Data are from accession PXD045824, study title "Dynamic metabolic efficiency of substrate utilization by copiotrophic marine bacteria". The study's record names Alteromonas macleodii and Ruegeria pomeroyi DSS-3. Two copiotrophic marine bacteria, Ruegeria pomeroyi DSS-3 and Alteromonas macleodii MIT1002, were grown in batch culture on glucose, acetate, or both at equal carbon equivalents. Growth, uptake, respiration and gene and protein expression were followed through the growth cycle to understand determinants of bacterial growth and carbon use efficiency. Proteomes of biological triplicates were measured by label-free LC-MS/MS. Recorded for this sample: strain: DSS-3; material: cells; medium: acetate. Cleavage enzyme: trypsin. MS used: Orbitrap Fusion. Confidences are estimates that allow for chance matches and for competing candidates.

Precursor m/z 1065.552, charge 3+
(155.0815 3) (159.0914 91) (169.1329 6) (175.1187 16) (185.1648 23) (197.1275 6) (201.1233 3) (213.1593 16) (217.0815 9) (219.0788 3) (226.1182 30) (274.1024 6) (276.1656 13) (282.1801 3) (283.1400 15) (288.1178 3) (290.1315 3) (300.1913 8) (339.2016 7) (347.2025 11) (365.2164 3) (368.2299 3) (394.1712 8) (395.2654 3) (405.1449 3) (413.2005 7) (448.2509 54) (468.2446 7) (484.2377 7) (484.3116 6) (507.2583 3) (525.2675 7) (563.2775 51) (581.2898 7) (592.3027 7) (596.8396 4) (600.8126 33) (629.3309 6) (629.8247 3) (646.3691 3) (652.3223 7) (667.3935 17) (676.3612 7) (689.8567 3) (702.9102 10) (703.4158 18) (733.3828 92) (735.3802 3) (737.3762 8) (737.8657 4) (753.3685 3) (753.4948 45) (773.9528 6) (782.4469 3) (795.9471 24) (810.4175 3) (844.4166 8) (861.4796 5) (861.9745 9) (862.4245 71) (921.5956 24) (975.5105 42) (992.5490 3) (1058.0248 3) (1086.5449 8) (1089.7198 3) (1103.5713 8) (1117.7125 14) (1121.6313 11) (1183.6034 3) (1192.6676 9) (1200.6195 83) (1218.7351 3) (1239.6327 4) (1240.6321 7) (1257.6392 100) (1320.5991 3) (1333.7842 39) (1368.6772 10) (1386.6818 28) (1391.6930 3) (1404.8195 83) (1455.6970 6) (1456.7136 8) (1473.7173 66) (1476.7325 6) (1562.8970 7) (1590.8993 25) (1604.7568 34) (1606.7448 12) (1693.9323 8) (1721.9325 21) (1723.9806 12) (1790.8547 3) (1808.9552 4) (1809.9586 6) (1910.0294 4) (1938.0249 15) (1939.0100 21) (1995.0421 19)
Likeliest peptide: LVSLALRPAPVTDAWMSEGPQLEGIDTATR
Confidence in the match: 99%
Close rivals: none
Modifications: none | Bonds covered: 24 of 29 | Protein match: PD-(D/E)XK endonuclease-like domain-containing protein (SPO3872, Q5LLQ0) | Organism: Ruegeria pomeroyi | Residues whose order the peaks leave open: L1-V2, L6-R7, P8-A9, P10-V11, T12-D13
Peak identities: 175.1187 [y1], 276.1656 [y2], 347.2025 [y3], 448.2509 [y4], 563.2775 [y5], 676.3612 [y6], 733.3828 [y7], 862.4245 [y8], 975.5105 [y9], 1103.5713 [y10], 1200.6195 [y11], 600.8126 [y11²⁺], 1257.6392 [y12], 629.3309 [y12²⁺], 1386.6818 [y13], 1473.7173 [y14], 1604.7568 [y15], 1790.8547 [y16], 1391.6930 [y26²⁺], 213.1593 [b2], 300.1913 [b3], 484.3116 [b5], 753.4948 [b7], 921.5956 [b9], 1117.7125 [b11], 1333.7842 [b13], 667.3935 [b13²⁺], 1404.8195 [b14], 702.9102 [b14²⁺], 1590.8993 [b15], 795.9471 [b15²⁺], 1721.9325 [b16], 861.4796 [b16²⁺], 1808.9552 [b17], 1938.0249 [b18], 1995.0421 [b19], 844.4166 [y8-H2O], 1086.5449 [y10-NH3], 1183.6034 [y11-NH3], 592.3027 [y11-NH3²⁺], 1239.6327 [y12-H2O], 1368.6772 [y13-H2O], 1455.6970 [y14-H2O], 282.1801 [b3-H2O], 395.2654 [b4-H2O], 185.1648 [a2], 1089.7198 [a11], 1562.8970 [a15], 1693.9323 [a16], 1910.0294 [a18], 155.0815 [int GP], 169.1329 [int PV-CO], 197.1275 [int PV], 201.1233 [int SL], 217.0815 [int TD], 219.0788 [int MS], 226.1182 [int PQ], 274.1024 [int SEG], 283.1400 [int GPQ], 288.1178 [int TDA], 339.2016 [int PQL], 365.2164 [int PAPV], 405.1449 [int MSEG], 413.2005 [int PVTD], 468.2446 [int PQLE], 484.2377 [int PVTDA], 525.2675 [int PQLEG], 581.2898 [int PAPVTD], 159.0914 [Imm-W], 861.9745 [b16²⁺ 13C], 1809.9586 [b17 13C]